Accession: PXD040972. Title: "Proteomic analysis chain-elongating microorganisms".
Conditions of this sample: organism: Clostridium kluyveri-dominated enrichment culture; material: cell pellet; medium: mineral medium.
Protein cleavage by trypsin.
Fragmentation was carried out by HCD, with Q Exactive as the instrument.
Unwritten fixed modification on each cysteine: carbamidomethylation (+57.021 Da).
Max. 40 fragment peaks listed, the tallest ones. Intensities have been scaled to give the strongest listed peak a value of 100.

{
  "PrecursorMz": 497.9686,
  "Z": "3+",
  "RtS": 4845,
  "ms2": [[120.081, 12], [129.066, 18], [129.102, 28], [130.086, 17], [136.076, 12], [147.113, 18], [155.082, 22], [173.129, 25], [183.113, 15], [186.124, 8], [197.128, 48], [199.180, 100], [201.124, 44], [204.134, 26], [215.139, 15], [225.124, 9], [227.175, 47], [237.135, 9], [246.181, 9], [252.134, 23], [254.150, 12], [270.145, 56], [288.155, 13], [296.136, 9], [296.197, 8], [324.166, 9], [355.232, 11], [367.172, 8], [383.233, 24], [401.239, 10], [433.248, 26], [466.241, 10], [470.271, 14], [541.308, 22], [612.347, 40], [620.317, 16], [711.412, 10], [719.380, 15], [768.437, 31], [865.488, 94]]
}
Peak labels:
y1 147.113
y2 246.181
y4 470.271
y5 541.308
y6 612.347
y7 711.412
y8 768.437
y9 865.488
y9++ 433.248
b2 227.175
y1-H2O 129.102
y1-NH3 130.086
a2 199.180
internal-PG 155.082
internal-LS-CO 173.129
internal-LS-H2O 183.113
internal-LS 201.124
internal-HV 237.135
internal-PGV 254.150
internal-LSS-H2O 270.145
internal-LSS 288.155
internal-ASH 296.136
internal-SHV 324.166
internal-AASH 367.172
internal-LLSS 401.239
ID: ILLSSLPGVAASHVK (confidence 0.99)
Bonds covered: 9 of 14 | Measured neutral mass: 1490.884 Da | Order taken from the database: L3-L6, S12-H13